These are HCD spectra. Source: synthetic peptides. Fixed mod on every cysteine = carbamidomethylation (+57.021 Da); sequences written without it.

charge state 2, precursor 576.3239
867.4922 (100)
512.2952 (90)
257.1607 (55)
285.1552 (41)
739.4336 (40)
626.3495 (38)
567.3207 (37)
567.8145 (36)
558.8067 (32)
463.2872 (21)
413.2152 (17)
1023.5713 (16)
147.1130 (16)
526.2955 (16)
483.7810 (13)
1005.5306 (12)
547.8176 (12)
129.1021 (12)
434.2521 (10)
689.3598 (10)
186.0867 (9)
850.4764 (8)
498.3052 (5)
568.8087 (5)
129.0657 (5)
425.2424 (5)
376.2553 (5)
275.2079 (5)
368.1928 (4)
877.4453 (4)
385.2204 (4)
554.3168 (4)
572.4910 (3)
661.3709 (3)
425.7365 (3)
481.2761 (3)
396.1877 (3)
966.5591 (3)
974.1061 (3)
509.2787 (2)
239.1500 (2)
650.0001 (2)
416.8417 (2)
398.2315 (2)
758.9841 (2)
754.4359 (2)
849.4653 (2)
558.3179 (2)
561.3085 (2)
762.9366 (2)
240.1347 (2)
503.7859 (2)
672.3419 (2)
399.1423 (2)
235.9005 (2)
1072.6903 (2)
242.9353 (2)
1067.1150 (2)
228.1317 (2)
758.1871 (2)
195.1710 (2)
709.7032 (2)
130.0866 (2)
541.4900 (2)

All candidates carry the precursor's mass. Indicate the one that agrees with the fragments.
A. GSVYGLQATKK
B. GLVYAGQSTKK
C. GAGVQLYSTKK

C.

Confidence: secure
Identified fragments: y1 at 147.1130 | y2 at 275.2079 | y3 at 376.2553 | y4 at 463.2872 | y5 at 626.3495 | y6 at 739.4336 | y7 at 867.4922 | y7++ at 434.2521 | y8 at 966.5591 | y8++ at 483.7810 | y9 at 1023.5713 | y9++ at 512.2952 | y10++ at 547.8176 | b2 at 129.0657 | b3 at 186.0867 | b4 at 285.1552 | b5 at 413.2152 | b6 at 526.2955 | b7 at 689.3598 | b9 at 877.4453 | b10 at 1005.5306 | y1-H2O at 129.1021 | y1-NH3 at 130.0866 | y7-NH3 at 850.4764 | y7-H2O++ at 425.2424 | y7-NH3++ at 425.7365 | y9-NH3++ at 503.7859 | b5-NH3 at 396.1877 | b7-NH3 at 672.3419 | a4 at 257.1607 | a5 at 385.2204 | a6 at 498.3052 | precursor-H2O++ at 567.3207 | precursor-NH3++ at 567.8145 | internal VQ at 228.1317